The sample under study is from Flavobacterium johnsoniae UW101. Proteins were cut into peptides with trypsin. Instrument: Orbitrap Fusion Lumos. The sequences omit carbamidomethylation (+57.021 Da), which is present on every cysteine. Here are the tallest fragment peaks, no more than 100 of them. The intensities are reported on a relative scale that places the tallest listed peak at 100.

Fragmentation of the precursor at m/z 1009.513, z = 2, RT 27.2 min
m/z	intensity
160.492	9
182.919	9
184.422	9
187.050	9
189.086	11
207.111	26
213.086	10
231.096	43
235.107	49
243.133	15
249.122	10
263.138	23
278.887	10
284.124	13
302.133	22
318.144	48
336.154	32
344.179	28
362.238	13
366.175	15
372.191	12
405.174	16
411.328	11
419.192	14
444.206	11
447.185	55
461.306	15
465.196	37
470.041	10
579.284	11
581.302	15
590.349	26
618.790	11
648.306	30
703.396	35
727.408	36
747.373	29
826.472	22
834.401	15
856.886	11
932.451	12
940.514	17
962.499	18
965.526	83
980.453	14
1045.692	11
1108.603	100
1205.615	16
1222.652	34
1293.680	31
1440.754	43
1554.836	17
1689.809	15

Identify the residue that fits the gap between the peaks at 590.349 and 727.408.
Spacing 137.059 -> histidine (H), residue mass 137.059.

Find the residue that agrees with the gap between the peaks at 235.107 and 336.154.
Between the peaks lies a gap of 101.047, matching threonine (T), for which the residue mass is 101.048.

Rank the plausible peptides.
YATEIFANPANVHEVSKK, almost certain

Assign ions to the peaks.
362.238: y3, 461.306: y4, 590.349: y5, 727.408: y6, 826.472: y7, 940.514: y8, 1108.603: y10, 1222.652: y11, 1293.680: y12, 1440.754: y13, 235.107: b2, 336.154: b3, 465.196: b4, 1205.615: y11-NH3, 318.144: b3-H2O, 447.185: b4-H2O, 207.111: a2, 213.086: internal TE-H2O, 231.096: internal TE, 243.133: internal EI, 284.124: internal ATE-H2O, 302.133: internal ATE, 344.179: internal TEI, 366.175: internal VHE, 648.306: internal PANVHE

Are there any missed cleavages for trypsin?
Count: 1. Location: after K17.

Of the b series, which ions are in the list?
b2, b3 and b4.

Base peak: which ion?
At m/z 1108.603: y10, corresponding to the last 10 residues (PANVHEVSKK), charge 1+.

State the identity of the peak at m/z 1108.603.
m/z 1108.603: y10, the last 10 residues (PANVHEVSKK), charge 1+.